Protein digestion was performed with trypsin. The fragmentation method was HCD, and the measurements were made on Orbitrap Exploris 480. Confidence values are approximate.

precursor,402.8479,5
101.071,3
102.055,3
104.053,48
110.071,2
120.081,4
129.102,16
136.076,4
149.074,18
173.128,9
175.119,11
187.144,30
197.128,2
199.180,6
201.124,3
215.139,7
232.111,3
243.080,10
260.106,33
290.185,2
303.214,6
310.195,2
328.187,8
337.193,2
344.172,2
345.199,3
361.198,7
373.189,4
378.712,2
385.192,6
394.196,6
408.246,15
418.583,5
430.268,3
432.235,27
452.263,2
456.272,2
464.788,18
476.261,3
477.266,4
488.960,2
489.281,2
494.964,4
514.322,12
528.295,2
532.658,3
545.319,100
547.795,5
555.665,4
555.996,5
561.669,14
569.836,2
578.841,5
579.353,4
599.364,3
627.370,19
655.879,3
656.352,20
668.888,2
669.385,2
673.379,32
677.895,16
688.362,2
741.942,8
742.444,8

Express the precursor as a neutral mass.
The neutral mass is 2009.203 Da, from (m/z − 1.00728) × 5.

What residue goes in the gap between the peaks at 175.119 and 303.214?
The observed gap, 128.095, agrees with the residue mass of lysine (K), 128.095.

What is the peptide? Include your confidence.
TLLSLKTPEVIIRNEKR [99%]

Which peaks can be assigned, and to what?
175.119: y1 +R | 303.214: y2 +K | 408.246: y6^2 | 464.788: y7^2 +I | 310.195: y7^3 | 514.322: y8^2 +V | 578.841: y9^2 +E | 627.370: y10^2 +P | 418.583: y10^3 | 677.895: y11^2 +T | 452.263: y11^3 | 741.942: y12^2 +K | 494.964: y12^3 | 532.658: y13^3 +L | 561.669: y14^3 +S | 599.364: y15^3 +L | 215.139: b2 +TL | 528.295: y4-18 | 456.272: y7-17^2 | 569.836: y9-18^2 | 668.888: y11-18^2 | 669.385: y11-17^2 | 197.128: b2-18 | 187.144: a2 | 430.268: internal SLKT | 102.055: immonium E | 742.444: y12^2 iso1

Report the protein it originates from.
DNA-directed RNA polymerase subunit beta' (rpoC, B2UQY1), residues 285 to 301.

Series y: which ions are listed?
y1, y2, y6, y7, y8, y9, y10, y11, y12, y13, y14 and y15.

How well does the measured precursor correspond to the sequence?
Compared with the calculated m/z (402.8472), the error amounts to +1.7 ppm.